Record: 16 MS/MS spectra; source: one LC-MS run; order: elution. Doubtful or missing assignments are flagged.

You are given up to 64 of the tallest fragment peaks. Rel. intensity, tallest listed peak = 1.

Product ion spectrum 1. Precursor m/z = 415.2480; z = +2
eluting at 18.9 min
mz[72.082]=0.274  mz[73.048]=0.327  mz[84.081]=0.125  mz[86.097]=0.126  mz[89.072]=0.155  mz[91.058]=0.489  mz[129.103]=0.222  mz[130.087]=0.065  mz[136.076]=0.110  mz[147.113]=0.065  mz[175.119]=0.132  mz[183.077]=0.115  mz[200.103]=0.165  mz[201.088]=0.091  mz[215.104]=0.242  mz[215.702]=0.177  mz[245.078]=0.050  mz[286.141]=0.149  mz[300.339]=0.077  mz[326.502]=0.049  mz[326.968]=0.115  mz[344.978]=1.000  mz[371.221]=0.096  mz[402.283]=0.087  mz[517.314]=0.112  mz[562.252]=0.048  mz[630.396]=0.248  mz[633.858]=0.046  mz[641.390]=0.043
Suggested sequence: AQLDKVR, more likely than not, 80%
Fragment ions: 175.119 = y(1), 402.283 = y(3), 517.314 = y(4), 630.396 = y(5), 200.103 = b(2), 371.221 = y(6)-NH3^2, 183.077 = b(2)-NH3, 72.082 = immonium V, 84.081 = immonium K-NH3, 86.097 = immonium L/I

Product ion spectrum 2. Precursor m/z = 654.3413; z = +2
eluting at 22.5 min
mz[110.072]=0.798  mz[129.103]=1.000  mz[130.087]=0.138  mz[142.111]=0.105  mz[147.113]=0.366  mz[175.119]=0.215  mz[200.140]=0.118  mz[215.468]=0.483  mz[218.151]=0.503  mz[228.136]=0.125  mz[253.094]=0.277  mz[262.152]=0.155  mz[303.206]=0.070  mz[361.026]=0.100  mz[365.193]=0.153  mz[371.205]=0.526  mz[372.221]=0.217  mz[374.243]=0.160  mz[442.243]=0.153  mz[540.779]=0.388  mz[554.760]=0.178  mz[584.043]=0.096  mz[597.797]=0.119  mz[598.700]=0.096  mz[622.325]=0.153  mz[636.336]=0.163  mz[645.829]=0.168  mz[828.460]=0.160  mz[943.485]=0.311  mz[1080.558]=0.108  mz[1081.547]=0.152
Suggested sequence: INHDYYKGVAK, almost certain, 99%
Chemical formula: C60H90N16O17
Calculated monoisotopic mass: 1306.6670 Da
Cleavages seen: 7 of 10
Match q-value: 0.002
From protein: Large ribosomal subunit protein uL4 (PF3D7_0507100, Q8I431)
Fragment ions: 147.113 = y(1), 218.151 = y(2), 374.243 = y(4), 828.460 = y(7), 943.485 = y(8), 1080.558 = y(9), 540.779 = y(9)^2, 597.797 = y(10)^2, 228.136 = b(2), 365.193 = b(3), 129.103 = y(1)-H2O, 130.087 = y(1)-NH3, 200.140 = a(2), 645.829 = parent-NH3^2, 253.094 = int HD, 110.072 = immonium H

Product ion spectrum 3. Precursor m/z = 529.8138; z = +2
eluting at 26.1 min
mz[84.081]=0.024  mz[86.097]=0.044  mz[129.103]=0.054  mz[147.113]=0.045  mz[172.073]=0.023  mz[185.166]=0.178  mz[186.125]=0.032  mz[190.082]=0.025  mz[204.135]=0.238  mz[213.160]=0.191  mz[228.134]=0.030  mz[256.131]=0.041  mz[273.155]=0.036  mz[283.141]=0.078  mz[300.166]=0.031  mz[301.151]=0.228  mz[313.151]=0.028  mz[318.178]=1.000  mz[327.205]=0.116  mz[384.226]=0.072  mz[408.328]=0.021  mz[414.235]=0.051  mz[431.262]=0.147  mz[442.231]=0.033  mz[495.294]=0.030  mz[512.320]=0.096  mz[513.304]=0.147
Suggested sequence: KGDIVQASLK, highly likely, 85%
Chemical formula: C46H83N13O15
Calculated monoisotopic mass: 1057.6132 Da
Cleavages seen: 5 of 9
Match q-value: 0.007
From protein: Uncharacterized protein (PF3D7_1347600, C0H5H7)
Fragment ions: 147.113 = y(1), 186.125 = b(2), 301.151 = b(3), 414.235 = b(4), 513.304 = b(5), 129.103 = y(1)-H2O, 283.141 = b(3)-H2O, 495.294 = b(5)-H2O, 273.155 = a(3), 84.081 = immonium K-NH3, 86.097 = immonium L/I

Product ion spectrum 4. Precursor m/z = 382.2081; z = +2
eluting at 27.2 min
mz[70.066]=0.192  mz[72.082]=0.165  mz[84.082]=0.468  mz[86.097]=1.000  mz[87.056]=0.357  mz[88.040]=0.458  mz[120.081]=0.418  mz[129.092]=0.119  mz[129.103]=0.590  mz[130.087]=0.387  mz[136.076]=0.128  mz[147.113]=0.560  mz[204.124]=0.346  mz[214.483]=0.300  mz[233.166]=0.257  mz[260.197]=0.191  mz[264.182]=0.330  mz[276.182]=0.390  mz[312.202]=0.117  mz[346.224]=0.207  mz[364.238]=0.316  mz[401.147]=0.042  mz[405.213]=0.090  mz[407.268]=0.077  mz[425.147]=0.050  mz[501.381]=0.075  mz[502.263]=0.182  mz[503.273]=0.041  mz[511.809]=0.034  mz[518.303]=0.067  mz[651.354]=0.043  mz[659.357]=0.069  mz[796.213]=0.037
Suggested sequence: none found

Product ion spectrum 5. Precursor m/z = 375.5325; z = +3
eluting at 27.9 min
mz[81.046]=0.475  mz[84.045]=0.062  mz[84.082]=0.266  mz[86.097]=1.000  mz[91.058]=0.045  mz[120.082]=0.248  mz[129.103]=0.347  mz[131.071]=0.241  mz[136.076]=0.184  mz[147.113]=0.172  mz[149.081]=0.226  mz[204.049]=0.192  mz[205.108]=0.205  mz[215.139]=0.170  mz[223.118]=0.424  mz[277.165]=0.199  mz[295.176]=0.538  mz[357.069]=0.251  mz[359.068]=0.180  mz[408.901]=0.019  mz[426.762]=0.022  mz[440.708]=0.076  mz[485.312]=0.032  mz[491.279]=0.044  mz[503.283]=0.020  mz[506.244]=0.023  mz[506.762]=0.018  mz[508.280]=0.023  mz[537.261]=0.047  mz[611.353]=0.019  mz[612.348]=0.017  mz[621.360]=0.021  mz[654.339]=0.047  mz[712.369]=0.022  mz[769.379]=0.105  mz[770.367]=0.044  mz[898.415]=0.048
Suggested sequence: LLEDYEKSK, highly likely, 95%
Chemical formula: C50H81N11O18
Calculated monoisotopic mass: 1123.5761 Da
Cleavages seen: 6 of 8
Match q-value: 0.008
From protein: Merozoite surface protein 1 (MSP1, Q8I0U8)
Fragment ions: 147.113 = y(1), 491.279 = y(4), 654.339 = y(5), 769.379 = y(6), 898.415 = y(7), 506.244 = y(8)^2, 129.103 = y(1)-H2O, 440.708 = y(7)-H2O^2, 84.045 = immonium E-H2O, 84.082 = immonium K-NH3, 86.097 = immonium L/I, 136.076 = immonium Y

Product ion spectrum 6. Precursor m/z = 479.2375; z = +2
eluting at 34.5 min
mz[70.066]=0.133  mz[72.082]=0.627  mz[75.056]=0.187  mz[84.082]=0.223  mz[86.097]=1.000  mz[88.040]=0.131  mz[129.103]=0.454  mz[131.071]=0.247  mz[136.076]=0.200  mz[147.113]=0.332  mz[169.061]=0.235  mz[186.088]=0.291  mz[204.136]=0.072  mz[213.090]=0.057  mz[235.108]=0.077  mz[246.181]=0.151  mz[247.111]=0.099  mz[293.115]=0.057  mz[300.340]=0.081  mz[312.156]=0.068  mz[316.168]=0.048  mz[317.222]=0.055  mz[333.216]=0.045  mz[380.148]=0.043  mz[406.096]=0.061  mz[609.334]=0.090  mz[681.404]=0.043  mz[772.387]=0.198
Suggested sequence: GQYESFVK, more likely than not, 75%
Fragment ions: 147.113 = y(1), 246.181 = y(2), 609.334 = y(5), 772.387 = y(6), 186.088 = b(2), 129.103 = y(1)-H2O, 169.061 = b(2)-NH3, 235.108 = int SF, 293.115 = int YE, 380.148 = int YES, 72.082 = immonium V, 84.082 = immonium K-NH3, 136.076 = immonium Y

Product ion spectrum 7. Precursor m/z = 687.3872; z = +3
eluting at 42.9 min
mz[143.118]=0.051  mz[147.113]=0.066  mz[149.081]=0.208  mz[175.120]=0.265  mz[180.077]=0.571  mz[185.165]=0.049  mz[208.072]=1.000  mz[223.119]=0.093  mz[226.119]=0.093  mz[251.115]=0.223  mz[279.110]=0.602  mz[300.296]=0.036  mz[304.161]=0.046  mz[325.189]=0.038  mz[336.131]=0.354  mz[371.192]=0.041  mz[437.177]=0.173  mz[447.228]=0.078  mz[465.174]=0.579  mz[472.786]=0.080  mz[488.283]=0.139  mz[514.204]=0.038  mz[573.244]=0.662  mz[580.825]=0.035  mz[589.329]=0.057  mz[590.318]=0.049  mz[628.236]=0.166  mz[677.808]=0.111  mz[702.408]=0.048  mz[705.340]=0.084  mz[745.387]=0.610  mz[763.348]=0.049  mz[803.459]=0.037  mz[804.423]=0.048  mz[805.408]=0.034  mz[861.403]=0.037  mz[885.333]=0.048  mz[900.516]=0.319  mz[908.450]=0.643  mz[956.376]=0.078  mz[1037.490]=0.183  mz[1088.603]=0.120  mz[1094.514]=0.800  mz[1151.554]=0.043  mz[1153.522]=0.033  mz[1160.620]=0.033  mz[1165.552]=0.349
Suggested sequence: YTRKVPQVSTPTLVEVSR, more likely than not, 75%
Fragment ions: 175.120 = y(1), 589.329 = y(5), 702.408 = y(6), 803.459 = y(7), 900.516 = y(8), 1088.603 = y(10), 1160.620 = b(10), 580.825 = b(10)^2

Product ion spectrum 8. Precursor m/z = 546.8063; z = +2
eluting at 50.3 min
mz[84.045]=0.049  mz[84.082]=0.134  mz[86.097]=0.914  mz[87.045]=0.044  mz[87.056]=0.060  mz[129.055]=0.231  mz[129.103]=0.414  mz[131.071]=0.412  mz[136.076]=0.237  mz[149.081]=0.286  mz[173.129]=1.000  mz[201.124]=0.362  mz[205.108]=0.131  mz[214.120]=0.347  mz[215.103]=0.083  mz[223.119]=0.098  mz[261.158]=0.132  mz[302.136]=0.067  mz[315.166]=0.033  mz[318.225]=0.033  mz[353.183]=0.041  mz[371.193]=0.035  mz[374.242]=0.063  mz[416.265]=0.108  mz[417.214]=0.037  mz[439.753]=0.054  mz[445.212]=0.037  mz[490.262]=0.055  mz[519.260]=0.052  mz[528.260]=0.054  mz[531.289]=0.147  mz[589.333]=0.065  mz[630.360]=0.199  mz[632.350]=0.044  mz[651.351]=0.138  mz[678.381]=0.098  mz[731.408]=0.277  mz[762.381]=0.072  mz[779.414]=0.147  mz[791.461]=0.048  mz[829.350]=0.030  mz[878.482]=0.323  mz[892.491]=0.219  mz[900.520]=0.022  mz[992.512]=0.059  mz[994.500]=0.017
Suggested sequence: SIIQNYLNK, highly likely, 85%
Chemical formula: C49H81N13O15
Calculated monoisotopic mass: 1091.5975 Da
Cleavages seen: 5 of 8
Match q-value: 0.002
From protein: SNF2 helicase, putative (PF3D7_0624600, C6KT82)
Fragment ions: 261.158 = y(2), 374.242 = y(3), 651.351 = y(5), 779.414 = y(6), 892.491 = y(7), 201.124 = b(2), 129.103 = y(1)-H2O, 762.381 = y(6)-NH3, 173.129 = a(2), 519.260 = int IQNY, 84.045 = immonium Q-NH3, 84.082 = immonium K-NH3, 86.097 = immonium L/I, 87.056 = immonium N, 136.076 = immonium Y

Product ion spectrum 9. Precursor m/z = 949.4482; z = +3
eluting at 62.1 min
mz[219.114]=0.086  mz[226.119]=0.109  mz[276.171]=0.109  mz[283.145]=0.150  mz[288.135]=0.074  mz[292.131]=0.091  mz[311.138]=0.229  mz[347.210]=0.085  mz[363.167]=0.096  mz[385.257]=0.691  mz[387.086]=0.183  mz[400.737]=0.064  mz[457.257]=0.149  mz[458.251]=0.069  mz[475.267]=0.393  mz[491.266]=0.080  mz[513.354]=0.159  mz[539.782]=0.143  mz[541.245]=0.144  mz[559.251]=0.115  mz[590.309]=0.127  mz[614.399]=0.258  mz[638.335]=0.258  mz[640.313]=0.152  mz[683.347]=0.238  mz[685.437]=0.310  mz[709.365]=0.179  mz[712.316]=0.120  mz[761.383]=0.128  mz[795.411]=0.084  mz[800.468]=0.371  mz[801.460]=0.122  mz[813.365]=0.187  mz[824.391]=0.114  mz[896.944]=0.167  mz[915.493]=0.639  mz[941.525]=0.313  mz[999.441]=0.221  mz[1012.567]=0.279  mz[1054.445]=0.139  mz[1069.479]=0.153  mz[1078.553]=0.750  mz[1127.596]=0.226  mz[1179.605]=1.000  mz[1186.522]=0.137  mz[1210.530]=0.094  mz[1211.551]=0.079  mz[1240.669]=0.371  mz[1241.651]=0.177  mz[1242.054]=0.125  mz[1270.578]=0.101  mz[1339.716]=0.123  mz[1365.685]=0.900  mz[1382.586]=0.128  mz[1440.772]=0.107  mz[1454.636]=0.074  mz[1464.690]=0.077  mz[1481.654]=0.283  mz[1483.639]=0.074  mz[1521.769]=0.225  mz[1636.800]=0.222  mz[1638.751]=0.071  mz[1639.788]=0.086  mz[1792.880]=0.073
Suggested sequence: unassigned

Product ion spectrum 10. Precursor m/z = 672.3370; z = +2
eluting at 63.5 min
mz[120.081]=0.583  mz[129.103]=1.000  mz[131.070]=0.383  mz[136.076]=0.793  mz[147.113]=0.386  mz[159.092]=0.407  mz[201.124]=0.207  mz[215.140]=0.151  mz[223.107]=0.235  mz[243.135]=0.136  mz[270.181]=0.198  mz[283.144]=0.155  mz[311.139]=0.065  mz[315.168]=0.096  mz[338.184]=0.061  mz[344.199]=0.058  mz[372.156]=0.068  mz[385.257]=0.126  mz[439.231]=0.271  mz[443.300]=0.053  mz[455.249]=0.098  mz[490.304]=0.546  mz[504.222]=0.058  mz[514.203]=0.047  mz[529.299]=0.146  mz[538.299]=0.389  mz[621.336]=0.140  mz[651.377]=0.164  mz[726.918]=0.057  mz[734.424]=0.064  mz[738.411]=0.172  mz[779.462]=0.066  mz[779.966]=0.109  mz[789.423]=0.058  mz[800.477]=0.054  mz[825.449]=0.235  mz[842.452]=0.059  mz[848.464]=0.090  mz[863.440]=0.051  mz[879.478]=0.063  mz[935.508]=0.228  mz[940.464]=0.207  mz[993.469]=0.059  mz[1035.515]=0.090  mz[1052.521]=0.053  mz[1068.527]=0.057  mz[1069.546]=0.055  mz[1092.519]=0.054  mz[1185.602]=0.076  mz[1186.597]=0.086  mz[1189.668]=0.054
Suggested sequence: SASYSNIMPFVK, highly likely, 95%
Chemical formula: C61H94N14O18S
Calculated monoisotopic mass: 1342.6591 Da
Cleavages seen: 7 of 11
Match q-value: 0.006
From protein: Claudin-like apicomplexan microneme protein, putative (PF3D7_1030200, Q8IJA3)
Fragment ions: 147.113 = y(1), 490.304 = y(4), 621.336 = y(5), 734.424 = y(6), 848.464 = y(7), 935.508 = y(8), 1185.602 = y(10), 129.103 = y(1)-H2O, 315.168 = int SNI, 344.199 = int PFV, 120.081 = immonium F, 136.076 = immonium Y, 1186.597 = y(10) M+1

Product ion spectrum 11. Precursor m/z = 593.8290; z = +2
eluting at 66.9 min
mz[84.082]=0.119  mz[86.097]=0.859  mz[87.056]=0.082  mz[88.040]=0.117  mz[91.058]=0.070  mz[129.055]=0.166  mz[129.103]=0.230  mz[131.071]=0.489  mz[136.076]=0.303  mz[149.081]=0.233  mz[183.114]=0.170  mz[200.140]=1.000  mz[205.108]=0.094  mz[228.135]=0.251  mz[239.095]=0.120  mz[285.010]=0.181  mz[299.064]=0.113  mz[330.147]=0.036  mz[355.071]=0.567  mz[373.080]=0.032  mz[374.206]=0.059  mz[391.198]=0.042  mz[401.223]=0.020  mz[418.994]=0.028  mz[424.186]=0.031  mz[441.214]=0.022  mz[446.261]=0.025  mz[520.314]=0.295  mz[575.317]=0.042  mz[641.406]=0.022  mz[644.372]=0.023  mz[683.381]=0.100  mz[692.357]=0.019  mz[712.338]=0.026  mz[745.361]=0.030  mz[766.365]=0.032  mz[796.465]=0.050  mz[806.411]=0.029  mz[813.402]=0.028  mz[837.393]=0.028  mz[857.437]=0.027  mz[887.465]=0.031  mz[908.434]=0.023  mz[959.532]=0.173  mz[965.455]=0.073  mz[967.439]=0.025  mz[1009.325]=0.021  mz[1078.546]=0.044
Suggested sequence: NIYLYPYLK, more likely than not, 65%
Fragment ions: 520.314 = y(4), 683.381 = y(5), 796.465 = y(6), 959.532 = y(7), 228.135 = b(2), 391.198 = b(3), 129.103 = y(1)-H2O, 87.056 = a(1), 200.140 = a(2), 374.206 = int LYP, 424.186 = int YPY, 84.082 = immonium K-NH3, 86.097 = immonium L/I, 136.076 = immonium Y

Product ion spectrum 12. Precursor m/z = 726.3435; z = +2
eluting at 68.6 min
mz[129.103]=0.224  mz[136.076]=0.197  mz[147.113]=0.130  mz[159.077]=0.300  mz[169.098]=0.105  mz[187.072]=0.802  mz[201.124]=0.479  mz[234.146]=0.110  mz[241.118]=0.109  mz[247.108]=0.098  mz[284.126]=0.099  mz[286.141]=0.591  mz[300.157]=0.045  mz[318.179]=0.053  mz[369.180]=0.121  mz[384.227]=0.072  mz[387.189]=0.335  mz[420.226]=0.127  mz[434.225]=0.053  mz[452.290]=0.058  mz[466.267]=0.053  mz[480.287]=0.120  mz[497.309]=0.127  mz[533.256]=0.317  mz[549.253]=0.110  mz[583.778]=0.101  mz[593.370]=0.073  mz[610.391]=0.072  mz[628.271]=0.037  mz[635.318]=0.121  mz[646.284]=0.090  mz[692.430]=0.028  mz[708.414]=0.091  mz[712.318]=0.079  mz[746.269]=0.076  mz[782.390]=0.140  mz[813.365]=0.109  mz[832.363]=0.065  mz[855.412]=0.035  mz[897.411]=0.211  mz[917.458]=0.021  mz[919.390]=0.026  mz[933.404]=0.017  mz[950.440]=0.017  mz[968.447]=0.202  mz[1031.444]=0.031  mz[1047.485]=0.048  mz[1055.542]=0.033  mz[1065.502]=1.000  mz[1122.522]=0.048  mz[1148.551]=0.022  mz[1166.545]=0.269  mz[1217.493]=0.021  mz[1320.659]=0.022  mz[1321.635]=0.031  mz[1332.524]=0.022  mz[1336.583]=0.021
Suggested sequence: no peptide assigned

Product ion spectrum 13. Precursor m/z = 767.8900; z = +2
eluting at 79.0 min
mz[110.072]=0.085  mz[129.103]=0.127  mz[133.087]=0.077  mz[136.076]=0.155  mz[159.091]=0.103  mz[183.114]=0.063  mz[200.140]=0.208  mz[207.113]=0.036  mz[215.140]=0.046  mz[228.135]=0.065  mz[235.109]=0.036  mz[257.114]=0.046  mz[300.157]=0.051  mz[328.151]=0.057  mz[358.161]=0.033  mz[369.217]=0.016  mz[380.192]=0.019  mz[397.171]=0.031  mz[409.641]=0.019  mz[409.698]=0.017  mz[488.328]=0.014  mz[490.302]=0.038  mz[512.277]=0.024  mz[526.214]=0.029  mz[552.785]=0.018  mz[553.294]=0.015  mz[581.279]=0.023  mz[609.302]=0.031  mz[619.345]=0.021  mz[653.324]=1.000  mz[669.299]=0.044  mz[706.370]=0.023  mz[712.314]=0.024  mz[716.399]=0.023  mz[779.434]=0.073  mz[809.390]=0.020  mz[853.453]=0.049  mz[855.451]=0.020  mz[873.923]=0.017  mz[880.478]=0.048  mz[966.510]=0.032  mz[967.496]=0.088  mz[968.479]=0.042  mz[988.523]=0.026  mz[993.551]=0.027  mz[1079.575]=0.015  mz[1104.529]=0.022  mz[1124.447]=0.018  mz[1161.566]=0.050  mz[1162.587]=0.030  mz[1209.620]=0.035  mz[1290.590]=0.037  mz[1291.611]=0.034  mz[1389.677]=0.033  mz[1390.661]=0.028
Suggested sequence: unassigned

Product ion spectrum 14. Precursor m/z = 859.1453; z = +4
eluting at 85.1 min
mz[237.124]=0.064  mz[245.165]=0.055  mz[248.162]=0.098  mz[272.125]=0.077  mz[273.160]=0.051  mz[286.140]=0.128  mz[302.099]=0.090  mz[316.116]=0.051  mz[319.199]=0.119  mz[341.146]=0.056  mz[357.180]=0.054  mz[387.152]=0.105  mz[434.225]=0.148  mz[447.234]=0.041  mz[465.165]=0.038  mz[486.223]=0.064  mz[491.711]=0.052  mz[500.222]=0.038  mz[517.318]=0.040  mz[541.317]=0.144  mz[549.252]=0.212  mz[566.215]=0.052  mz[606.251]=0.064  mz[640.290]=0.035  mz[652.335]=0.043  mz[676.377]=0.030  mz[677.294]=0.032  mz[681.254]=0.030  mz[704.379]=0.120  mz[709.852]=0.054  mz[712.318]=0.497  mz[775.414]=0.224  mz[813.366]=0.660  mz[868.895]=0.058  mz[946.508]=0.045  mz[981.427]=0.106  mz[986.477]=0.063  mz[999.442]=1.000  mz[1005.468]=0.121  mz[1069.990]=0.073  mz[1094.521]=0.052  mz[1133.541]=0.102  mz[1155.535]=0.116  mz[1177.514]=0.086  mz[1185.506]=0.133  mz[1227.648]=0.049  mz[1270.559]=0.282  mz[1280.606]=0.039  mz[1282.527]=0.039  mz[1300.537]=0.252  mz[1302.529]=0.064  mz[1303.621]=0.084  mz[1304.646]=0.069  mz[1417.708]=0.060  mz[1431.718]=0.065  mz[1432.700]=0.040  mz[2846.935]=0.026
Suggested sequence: not identified

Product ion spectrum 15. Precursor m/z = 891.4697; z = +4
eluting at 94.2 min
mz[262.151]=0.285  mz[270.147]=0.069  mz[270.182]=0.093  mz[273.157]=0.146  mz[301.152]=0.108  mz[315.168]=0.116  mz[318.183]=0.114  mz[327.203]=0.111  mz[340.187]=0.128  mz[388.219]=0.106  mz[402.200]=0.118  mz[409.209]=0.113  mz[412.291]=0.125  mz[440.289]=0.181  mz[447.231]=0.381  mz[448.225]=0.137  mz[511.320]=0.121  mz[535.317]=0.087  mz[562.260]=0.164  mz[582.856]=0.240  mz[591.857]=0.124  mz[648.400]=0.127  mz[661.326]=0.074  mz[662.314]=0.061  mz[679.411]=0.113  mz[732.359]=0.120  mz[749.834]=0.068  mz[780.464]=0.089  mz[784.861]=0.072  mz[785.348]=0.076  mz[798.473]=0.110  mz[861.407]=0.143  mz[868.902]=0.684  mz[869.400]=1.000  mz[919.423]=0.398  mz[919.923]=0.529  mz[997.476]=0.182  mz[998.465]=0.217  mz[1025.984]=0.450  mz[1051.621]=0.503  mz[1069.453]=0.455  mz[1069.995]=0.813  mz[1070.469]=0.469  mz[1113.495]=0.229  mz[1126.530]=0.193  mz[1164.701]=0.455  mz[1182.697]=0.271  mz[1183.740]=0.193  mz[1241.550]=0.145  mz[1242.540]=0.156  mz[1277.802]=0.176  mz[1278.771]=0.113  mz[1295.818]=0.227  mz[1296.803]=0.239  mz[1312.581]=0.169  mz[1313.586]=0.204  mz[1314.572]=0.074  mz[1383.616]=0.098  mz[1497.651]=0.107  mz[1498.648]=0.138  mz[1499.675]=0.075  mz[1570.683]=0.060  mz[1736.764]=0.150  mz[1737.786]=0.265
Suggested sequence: no confident match

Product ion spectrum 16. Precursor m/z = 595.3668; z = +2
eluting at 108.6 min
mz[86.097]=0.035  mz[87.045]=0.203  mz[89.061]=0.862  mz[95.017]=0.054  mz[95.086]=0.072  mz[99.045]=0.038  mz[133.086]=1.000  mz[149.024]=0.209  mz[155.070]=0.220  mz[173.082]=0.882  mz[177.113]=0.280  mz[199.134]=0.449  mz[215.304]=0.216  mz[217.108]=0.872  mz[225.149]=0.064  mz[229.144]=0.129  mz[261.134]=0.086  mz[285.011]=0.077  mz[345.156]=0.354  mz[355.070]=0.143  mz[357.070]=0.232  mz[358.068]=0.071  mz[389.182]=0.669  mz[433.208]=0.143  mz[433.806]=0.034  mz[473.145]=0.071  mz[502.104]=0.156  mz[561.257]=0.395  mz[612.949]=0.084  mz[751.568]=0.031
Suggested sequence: no confident match

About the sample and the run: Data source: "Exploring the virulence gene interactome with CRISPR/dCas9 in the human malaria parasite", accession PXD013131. The sample was taken from Plasmodium falciparum 3D7. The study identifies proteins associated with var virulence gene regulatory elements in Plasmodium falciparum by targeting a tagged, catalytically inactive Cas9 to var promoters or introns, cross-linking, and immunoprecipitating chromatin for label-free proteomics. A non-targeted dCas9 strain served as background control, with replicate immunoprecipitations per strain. Formaldehyde cross-linked ring-stage parasites, nuclear chromatin sonicated, anti-HA immunoprecipitation of dCas9-3HA, on-bead trypsin/LysC digestion, C18 StageTip desalting; nanoLC-MS/MS data-dependent label-free on Q Exactive HF-X. The proteins were cleaved with trypsin. Spectra from Q Exactive HF-X, fragmentation method HCD.